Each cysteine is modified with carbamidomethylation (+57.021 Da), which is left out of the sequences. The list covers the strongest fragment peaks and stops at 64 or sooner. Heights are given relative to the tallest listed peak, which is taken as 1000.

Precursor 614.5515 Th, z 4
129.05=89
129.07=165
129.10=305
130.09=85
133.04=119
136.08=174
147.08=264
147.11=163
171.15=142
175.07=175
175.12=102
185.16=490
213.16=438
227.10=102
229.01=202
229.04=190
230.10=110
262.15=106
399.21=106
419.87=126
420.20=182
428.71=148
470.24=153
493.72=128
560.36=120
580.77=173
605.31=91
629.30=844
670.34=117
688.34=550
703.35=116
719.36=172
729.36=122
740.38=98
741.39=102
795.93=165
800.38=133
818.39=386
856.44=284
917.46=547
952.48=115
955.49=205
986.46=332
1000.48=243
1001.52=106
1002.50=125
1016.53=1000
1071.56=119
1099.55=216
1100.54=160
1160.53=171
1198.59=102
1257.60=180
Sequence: TTDRSPAAEGLVPCGSLCIAHSR, 0.99
Modifications: only the fixed ones | Formula: C100H167N33O35S2 | Calculated mass: 2454.1744 Da | Bonds covered: 12 of 22 | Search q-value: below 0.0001
Fragment annotation: 629.30 [y11++] | 986.46 [b10] | 856.44 [y7] | 1000.48 [y9] | 1099.55 [b11] | 420.20 [y11+++ isotope] | 1257.60 [y11] | 580.77 [y10++] | 1160.53 [y10] | 470.24 [y4] | 800.38 [b8] | 493.72 [b10++] | 419.87 [y11+++] | 729.36 [b7] | 133.04 [C(cam) immonium] | 262.15 [y2] | 399.21 [y3] | 1198.59 [b12] | 175.12 [y1]

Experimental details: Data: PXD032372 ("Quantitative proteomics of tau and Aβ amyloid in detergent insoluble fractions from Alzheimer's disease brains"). The sample originates from Homo sapiens. Conditions of this sample: material: frontal cortex; clinical group: Alzheimer's disease. Digestion protease: trypsin. Recorded with HCD fragmentation (instrument: Orbitrap Eclipse).